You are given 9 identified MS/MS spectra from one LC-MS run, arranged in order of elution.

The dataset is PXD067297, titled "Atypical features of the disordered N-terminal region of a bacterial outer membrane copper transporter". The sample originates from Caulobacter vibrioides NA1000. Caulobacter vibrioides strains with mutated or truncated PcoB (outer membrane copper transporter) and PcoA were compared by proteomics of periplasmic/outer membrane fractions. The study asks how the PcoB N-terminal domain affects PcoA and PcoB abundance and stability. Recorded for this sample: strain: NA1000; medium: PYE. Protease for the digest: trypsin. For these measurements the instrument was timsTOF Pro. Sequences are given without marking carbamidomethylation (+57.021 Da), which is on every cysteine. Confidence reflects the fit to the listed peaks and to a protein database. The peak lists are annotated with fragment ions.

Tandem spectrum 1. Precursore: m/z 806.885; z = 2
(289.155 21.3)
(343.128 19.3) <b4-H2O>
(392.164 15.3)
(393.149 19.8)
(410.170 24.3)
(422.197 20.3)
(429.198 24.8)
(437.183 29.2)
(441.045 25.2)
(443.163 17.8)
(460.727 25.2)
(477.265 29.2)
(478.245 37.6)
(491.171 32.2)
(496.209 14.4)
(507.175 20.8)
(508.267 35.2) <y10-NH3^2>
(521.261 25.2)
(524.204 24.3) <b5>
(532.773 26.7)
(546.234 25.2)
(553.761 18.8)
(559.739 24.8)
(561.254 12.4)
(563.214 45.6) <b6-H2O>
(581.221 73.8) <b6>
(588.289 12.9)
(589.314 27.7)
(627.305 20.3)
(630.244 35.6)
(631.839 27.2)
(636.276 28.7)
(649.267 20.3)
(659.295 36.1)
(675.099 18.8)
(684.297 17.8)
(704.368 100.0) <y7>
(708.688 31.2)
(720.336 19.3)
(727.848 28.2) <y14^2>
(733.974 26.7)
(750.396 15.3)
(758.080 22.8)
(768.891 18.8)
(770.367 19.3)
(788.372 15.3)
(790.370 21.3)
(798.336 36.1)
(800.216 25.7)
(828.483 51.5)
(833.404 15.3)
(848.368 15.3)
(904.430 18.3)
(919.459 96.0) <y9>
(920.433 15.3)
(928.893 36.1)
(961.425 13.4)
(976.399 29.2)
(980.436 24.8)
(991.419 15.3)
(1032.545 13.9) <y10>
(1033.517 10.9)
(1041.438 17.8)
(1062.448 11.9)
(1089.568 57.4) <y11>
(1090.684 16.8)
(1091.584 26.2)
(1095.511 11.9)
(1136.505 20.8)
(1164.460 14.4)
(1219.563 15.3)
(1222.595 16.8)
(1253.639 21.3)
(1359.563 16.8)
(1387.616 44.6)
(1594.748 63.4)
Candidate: SADSYGLNTGGLSTNR
Certainty: 90%
Mods: none; Formula: C65H105N21O27; Matched intensity: 24%

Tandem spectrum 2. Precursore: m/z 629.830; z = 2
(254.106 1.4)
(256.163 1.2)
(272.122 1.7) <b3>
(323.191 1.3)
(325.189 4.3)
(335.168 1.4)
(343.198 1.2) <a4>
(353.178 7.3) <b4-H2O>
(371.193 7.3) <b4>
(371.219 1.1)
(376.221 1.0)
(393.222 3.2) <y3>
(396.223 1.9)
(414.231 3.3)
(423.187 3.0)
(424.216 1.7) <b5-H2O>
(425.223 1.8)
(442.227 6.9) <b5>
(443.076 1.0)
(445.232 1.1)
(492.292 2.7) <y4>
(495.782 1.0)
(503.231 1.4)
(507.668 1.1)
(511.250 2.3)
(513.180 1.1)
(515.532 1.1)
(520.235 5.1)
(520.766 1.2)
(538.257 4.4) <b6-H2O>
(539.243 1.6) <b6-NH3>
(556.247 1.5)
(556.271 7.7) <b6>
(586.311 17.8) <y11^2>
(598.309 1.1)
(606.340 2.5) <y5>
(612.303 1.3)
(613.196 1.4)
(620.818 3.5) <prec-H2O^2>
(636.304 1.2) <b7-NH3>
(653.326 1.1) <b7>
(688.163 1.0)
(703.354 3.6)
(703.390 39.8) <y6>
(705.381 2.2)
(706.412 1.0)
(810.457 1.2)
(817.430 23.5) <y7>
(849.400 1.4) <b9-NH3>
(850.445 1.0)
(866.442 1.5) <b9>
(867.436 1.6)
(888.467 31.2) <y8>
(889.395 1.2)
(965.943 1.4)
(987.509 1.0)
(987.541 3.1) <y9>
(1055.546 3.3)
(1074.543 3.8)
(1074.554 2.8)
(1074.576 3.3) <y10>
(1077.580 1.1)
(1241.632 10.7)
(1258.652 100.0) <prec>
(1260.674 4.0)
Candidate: SPSVANPNVAFR
Certainty: 99%
Mods: none; Formula: C55H87N17O17; Matched intensity: 77%

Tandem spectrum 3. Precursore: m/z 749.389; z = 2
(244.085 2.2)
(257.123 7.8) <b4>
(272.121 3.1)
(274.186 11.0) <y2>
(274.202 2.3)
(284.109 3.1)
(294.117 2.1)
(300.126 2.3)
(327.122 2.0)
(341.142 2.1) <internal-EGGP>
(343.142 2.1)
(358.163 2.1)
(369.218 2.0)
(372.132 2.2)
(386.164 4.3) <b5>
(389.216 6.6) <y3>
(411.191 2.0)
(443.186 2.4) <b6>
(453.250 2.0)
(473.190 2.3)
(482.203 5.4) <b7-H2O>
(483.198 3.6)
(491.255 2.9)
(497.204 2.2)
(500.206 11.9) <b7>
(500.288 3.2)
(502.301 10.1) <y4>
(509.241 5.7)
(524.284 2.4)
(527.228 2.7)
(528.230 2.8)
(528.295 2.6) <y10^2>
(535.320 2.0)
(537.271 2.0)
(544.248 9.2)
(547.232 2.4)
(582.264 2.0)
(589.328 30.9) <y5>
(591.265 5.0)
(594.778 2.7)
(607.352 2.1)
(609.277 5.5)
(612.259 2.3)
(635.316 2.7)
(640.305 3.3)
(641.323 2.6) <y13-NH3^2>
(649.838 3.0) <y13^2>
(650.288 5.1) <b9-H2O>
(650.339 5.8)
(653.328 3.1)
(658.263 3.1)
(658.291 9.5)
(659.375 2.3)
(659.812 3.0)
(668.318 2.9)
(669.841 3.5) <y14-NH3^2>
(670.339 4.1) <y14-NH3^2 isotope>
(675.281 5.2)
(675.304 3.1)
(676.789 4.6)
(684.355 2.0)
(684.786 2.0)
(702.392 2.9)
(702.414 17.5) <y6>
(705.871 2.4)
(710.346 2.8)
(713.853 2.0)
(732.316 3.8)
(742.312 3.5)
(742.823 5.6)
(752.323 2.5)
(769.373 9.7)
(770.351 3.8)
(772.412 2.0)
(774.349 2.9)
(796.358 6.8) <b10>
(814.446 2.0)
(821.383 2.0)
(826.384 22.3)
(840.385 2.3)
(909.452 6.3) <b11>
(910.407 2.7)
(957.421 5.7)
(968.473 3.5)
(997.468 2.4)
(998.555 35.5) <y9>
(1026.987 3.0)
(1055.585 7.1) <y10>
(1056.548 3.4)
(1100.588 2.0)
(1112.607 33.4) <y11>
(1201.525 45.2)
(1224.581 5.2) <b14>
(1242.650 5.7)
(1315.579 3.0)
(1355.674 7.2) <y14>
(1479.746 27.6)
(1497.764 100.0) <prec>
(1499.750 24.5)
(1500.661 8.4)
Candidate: AAGGEGGPAQLSIDVR
Certainty: 99%
Mods: none; Formula: C62H104N20O23; Matched intensity: 48%

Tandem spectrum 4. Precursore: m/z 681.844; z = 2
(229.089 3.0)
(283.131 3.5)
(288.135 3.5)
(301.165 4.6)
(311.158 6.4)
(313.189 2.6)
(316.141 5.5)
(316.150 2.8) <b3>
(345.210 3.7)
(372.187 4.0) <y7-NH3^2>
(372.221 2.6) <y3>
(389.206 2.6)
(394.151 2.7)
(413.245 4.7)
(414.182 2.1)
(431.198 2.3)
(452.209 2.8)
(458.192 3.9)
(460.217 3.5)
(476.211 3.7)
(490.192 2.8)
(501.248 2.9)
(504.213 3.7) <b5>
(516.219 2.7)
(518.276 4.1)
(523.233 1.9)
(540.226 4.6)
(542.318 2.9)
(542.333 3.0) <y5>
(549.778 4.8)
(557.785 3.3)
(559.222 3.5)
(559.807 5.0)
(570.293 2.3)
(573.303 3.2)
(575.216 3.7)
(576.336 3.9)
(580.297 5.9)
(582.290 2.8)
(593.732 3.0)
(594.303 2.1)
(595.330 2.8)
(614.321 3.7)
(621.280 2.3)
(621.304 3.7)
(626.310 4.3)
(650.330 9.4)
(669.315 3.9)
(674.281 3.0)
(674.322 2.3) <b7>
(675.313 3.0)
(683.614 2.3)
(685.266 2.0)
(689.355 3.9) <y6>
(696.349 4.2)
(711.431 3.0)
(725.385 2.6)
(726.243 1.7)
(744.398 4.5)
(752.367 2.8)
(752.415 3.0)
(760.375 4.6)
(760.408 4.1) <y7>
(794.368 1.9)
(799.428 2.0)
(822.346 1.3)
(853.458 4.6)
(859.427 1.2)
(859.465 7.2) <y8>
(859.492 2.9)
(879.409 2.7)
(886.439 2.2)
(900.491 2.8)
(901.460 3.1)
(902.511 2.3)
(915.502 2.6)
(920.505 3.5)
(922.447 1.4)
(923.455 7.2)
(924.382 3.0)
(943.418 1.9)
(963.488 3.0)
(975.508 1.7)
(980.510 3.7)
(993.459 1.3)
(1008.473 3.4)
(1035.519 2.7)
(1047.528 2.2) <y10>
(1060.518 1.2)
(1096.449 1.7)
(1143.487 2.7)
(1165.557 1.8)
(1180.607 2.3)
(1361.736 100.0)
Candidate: LSDMGVAM(+15.99)GLQPK
Certainty: 90%
Mods: oxidation on M8; Formula: C57H99N15O19S2; Matched intensity: 9%

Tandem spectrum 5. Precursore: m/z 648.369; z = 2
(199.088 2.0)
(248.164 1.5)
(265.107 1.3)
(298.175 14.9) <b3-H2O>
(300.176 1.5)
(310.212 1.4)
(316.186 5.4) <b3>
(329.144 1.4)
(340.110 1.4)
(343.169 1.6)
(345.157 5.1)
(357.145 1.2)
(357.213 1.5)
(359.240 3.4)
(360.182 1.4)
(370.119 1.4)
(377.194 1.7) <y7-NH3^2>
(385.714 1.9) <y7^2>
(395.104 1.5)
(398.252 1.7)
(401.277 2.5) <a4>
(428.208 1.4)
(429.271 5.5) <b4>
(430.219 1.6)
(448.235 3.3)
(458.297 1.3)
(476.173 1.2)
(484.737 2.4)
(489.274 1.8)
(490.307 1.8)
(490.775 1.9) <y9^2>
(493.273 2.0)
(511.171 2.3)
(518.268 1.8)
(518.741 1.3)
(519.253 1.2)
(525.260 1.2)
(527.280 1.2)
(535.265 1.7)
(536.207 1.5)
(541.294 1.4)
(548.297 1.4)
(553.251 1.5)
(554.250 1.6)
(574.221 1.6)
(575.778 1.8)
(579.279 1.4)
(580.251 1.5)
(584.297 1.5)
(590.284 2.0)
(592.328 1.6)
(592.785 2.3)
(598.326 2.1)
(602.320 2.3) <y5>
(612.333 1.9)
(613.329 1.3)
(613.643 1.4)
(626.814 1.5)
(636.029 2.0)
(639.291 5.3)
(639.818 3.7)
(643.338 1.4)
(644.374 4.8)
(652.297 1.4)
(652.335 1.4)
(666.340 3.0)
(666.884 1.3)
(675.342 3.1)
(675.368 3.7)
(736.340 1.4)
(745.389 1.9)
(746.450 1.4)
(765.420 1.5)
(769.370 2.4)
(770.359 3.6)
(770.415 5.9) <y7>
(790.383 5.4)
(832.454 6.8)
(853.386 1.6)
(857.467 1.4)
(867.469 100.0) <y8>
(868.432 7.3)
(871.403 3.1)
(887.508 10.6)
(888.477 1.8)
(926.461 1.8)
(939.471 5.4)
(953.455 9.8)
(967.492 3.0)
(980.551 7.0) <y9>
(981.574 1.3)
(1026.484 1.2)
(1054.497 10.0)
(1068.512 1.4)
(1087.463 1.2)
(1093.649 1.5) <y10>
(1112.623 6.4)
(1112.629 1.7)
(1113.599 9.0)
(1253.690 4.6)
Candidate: TTILPPALNAER
Certainty: 90%
Mods: none; Formula: C57H98N16O18; Matched intensity: 40%
Likely co-fragmented peptide: GWTYDNIAAMR/2 at m/z 649.30, with b3 345.157, y4 448.235, y7 790.383, y8 953.455, y9 1054.497

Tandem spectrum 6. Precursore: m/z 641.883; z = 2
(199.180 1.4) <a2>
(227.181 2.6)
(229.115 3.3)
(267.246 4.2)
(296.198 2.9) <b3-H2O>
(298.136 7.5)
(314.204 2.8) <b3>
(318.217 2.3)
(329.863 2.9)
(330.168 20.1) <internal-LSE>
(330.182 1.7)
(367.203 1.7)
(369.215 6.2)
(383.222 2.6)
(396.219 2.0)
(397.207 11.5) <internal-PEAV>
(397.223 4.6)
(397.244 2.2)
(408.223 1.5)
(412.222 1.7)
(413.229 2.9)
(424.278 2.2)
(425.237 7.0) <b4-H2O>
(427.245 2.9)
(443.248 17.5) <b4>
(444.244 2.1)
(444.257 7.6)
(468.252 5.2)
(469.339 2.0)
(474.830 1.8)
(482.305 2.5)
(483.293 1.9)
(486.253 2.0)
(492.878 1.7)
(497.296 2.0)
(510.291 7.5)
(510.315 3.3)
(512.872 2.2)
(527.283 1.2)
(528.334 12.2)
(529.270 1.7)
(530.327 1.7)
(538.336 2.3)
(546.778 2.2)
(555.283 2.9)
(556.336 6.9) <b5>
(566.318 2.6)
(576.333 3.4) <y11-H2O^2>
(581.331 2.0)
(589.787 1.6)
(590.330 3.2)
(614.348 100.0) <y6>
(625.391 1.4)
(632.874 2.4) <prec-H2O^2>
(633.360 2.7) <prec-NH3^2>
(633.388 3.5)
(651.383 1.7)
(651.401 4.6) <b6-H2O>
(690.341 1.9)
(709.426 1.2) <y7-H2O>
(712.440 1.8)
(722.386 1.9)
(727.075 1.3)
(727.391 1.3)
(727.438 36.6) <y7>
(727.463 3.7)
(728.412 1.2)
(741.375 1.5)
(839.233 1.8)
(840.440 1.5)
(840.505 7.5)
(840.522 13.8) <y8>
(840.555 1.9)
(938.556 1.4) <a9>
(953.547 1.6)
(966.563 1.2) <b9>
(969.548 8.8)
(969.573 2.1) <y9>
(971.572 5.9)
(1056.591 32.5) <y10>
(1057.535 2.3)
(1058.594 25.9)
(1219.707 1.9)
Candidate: LLSELIPEAVAK
Certainty: 99%
Mods: none; Formula: C59H103N13O18; Matched intensity: 56%

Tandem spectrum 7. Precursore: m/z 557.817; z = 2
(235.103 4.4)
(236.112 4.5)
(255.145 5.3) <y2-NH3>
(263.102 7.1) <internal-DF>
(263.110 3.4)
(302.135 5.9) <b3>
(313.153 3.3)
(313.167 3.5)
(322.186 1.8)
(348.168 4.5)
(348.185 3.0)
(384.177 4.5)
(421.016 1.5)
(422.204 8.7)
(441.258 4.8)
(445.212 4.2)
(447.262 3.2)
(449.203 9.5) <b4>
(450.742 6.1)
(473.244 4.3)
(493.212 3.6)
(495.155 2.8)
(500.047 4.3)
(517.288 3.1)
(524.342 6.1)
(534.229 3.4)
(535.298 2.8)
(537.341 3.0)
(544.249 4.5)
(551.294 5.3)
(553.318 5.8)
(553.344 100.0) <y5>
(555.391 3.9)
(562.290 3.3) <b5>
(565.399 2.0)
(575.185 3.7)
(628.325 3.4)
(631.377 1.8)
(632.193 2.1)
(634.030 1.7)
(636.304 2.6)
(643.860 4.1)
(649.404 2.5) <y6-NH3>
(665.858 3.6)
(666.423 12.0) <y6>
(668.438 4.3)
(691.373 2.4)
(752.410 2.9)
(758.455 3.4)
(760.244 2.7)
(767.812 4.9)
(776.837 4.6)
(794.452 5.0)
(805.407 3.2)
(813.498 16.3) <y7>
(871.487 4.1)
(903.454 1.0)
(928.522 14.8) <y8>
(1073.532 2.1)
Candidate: SVDFIPALPR
Certainty: 90%
Mods: none; Formula: C52H83N13O14; Matched intensity: 50%

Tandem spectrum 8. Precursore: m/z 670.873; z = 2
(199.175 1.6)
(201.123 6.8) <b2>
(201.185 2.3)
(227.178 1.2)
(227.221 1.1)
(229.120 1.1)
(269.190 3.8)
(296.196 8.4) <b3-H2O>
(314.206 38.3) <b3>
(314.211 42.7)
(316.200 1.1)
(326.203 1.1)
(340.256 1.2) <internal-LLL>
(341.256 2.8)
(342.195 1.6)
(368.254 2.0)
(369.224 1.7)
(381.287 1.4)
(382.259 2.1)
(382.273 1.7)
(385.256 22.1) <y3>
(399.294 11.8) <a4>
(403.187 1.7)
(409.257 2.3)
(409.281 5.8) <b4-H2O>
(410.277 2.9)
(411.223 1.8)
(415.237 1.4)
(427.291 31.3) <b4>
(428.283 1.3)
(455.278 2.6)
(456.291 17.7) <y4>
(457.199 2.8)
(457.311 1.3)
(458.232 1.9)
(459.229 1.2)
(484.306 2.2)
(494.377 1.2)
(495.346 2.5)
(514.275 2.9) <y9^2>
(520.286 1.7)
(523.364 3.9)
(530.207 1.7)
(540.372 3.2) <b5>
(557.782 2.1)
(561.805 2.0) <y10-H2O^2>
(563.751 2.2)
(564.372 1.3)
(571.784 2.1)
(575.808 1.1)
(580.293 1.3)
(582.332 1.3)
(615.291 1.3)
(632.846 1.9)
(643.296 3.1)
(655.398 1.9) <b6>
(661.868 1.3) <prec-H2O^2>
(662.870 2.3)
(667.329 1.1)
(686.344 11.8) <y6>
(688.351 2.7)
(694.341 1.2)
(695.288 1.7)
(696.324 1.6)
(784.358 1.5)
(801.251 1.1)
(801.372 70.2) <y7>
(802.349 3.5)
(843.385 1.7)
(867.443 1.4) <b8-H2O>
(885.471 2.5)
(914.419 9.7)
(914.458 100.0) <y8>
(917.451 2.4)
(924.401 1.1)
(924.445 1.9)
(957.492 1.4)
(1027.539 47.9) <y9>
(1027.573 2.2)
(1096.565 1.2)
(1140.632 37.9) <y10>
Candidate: SLLLLDDDAPLR
Certainty: 99%
Mods: none; Formula: C59H101N15O20; Matched intensity: 72%

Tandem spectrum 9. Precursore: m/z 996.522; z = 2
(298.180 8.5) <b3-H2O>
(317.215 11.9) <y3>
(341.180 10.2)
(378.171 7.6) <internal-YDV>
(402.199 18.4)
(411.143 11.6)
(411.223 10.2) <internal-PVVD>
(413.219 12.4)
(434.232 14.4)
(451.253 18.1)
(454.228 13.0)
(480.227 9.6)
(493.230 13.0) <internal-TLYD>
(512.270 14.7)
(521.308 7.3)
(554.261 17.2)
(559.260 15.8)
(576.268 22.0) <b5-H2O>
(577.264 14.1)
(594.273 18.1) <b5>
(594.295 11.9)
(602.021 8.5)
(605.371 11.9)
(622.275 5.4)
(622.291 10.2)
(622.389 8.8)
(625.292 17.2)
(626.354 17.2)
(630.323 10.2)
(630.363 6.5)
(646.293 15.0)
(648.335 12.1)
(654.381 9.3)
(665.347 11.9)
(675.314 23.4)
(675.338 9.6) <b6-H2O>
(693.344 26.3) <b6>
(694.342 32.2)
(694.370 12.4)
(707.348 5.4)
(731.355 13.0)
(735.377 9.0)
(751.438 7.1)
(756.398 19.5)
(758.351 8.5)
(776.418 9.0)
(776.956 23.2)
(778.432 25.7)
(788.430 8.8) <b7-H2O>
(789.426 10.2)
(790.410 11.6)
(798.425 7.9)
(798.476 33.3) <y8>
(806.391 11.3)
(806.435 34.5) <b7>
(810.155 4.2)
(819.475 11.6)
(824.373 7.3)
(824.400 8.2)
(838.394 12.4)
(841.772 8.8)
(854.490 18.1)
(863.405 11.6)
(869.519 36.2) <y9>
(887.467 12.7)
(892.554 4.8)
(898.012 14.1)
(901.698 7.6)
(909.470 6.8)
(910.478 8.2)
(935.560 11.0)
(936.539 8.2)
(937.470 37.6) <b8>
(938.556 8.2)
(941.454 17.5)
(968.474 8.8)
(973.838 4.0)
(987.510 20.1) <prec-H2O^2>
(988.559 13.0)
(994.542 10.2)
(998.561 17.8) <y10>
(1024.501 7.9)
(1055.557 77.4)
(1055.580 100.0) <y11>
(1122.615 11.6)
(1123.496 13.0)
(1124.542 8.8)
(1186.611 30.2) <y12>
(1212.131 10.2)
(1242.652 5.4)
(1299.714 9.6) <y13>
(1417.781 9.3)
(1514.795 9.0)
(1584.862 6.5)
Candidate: TTLYDVLMGEAPVVDAAVK
Certainty: 90%
Mods: none; Formula: C89H146N20O29S; Matched intensity: 33%